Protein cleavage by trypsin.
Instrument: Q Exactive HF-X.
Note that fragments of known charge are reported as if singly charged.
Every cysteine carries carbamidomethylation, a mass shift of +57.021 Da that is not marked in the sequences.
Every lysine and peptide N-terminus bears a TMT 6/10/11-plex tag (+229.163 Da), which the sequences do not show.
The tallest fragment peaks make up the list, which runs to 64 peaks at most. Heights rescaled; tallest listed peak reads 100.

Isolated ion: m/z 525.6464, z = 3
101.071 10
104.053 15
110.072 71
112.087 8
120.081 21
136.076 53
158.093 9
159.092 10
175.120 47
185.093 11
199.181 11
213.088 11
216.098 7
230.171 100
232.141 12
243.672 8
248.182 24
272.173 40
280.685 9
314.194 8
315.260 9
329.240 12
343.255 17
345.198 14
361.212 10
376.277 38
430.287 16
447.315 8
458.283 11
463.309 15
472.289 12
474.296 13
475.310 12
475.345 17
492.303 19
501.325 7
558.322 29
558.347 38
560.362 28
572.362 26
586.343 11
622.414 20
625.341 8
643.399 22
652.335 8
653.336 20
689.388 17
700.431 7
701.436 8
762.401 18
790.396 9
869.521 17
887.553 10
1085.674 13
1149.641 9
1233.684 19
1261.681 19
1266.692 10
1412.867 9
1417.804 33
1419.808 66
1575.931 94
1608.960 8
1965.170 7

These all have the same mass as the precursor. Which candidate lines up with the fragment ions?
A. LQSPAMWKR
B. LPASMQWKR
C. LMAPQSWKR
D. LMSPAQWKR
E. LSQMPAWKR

(E)
Matched b and y ion counts: 3 for A, 2 for B, 3 for C, 3 for D and 5 for E.

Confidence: 99%
Ions assigned: 101.071 -> immonium Q | 104.053 -> immonium M | 112.087 -> immonium R-NH3 | 158.093 -> y1-NH3 | 159.092 -> immonium W | 175.120 -> y1 | 230.171 -> tag ion | 315.260 -> a1 | 343.255 -> b1 | 430.287 -> b2 | 558.347 -> b3 | 689.388 -> b4 | 701.436 -> y3-NH3 | 869.521 -> y5-NH3